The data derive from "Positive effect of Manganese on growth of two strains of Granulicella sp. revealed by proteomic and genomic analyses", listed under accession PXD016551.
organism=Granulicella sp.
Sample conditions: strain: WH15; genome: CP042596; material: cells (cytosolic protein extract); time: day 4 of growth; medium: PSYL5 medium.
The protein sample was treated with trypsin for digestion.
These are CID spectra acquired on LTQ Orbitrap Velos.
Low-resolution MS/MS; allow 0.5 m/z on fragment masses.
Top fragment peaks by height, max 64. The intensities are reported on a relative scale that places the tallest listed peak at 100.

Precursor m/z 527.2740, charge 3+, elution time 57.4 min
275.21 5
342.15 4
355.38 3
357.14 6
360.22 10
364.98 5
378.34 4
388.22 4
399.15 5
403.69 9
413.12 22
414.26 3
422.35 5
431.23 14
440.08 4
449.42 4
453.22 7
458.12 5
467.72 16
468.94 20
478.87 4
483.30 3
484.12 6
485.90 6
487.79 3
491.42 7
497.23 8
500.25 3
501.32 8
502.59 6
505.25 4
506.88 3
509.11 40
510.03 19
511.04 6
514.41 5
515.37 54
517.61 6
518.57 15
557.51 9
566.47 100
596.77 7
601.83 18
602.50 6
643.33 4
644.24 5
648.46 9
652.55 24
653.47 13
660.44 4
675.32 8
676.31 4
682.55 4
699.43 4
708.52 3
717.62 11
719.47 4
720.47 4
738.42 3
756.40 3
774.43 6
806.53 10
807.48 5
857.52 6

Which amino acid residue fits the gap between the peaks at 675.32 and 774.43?
They sit 99.11 apart, and that matches valine (V) (residue mass 99.07).

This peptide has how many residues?
Its length is 14 residues.

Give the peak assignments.
mz,ion
275.21,y2 +QK
501.32,y4 +IL
648.46,y5 +M(+15.99)
719.47,y6 +A
806.53,y7 +S
403.69,y7^2
566.47,y10^2 +PEV
601.83,y11^2 +A
652.55,y12^2 +T
378.34,b3 +EFT
675.32,b6 +APE
774.43,b7 +V
509.11,y9-H2O^2
557.51,y10-H2O^2
360.22,b3-H2O or y6^2
431.23,b8^2 or b4-H2O
676.31,b6 iso1
807.48,y7 iso1

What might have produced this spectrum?
EFTAPEVSAM(+15.99)ILQK [firm]

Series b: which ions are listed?
b3, b6 and b7.

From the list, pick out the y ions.
y2, y4, y5, y6, y7, y10, y11 and y12.

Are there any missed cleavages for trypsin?
Missed sites: 0.